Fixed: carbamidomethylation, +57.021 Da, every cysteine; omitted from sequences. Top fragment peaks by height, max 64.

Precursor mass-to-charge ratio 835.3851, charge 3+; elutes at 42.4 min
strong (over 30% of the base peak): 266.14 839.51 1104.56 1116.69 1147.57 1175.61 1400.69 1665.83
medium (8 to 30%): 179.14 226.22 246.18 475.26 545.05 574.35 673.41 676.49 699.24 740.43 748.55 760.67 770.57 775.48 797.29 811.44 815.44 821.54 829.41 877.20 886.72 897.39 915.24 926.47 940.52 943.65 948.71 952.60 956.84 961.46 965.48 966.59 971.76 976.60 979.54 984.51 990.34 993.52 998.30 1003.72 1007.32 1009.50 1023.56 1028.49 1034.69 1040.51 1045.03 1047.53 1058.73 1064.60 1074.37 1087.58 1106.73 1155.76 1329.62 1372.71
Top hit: SRTLSQSSEAGAPQPPAPTM[Oxidation]EVSC
Estimated probability: 0.98
Formula: C101H166N30O40S2
Calculated mass: 2503.1319 Da
Mass error: +0.6 ppm
Intensity explained: 41%
Cleavages seen: 8 of 23
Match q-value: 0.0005
Source protein: Protein NDRG2 (NDRG2, A0A6J0UQN3)
Protein's organism: Pogona vitticeps
Observed mass: 2503.133 Da
Ions assigned:
179.14	y1
226.22	b2-H2O
266.14	y2
673.41	b6
740.43	b15-H2O 2+
839.51	y7
976.60	b9
1007.32	y9
1047.53	b10
1087.58	b11-NH3
1104.56	y10 or b11
1175.61	b12
1329.62	y12
1400.69	y13 or b14
1665.83	b17

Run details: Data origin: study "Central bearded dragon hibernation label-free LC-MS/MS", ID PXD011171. The sample was obtained from Pogona vitticeps. enzyme=trypsin. Acquired on Orbitrap Fusion Lumos. Fragment m/z values are accurate only to about 0.5.